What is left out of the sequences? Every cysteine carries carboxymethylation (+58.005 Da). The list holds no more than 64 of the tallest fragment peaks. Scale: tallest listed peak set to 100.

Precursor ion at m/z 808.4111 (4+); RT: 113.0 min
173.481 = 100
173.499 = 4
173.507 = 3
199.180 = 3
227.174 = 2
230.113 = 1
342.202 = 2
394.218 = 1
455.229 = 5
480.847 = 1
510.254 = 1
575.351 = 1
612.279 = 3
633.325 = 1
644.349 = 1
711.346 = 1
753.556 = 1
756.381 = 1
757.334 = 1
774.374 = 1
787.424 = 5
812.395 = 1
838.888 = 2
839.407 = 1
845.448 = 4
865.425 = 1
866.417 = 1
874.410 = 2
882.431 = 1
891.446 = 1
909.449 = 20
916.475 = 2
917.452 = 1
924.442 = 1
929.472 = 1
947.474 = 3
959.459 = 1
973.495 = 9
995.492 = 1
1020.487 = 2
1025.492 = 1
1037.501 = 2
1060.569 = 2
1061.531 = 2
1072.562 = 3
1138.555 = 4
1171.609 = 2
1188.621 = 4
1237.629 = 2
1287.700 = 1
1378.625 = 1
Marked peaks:
y5: 575.351
y7 +PD: 787.424
y7^2: 394.218
y8 +E: 916.475
y9 +G: 973.495
y10 +V: 1072.562
y11 +V: 1171.609
b2 +IL: 227.174
b14^2: 774.374
b15^2 +E: 838.888
b16^2 +A: 874.410
b18^2 +VA: 959.459
a2: 199.180
Peptide matches:
#1 ILTVEDHYYEGGLGEAVAAAVVGEPDVTVTR (confidence 90%)
Molecular formula: C143H224N36O49
Monoisotopic mass: 3229.6143 Da
Mass error: +0.3 ppm
Share of listed intensity explained: 15%
Cleavages seen: 11 of 30
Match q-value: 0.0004
From protein: Transketolase (TKT, A0A8D2BKD7)
Protein's organism: Sus scrofa
Order not shown by the fragments: T3-G14, V17-A18, P25-D26, V27-R31
Apparently also in the isolation window: LLDFGSLSNLQVTQPTVGM[+15.9949]NFK/3 at m/z 809.09, with b3 342.202, y5 612.279, b6 633.325, y6 711.346, y7 812.395, y8 909.449, b9 947.474, y9 1037.501, b10 1060.569, y10 1138.555, b11 1188.621, y11 1237.629

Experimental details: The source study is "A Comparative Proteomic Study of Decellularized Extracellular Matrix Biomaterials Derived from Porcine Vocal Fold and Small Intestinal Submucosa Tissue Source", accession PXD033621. Species of origin: Sus scrofa. Recorded for this sample: material: vocal fold; treatment: native (not decellularized). Protease: trypsin. Measurements were performed with Orbitrap Fusion as the instrument.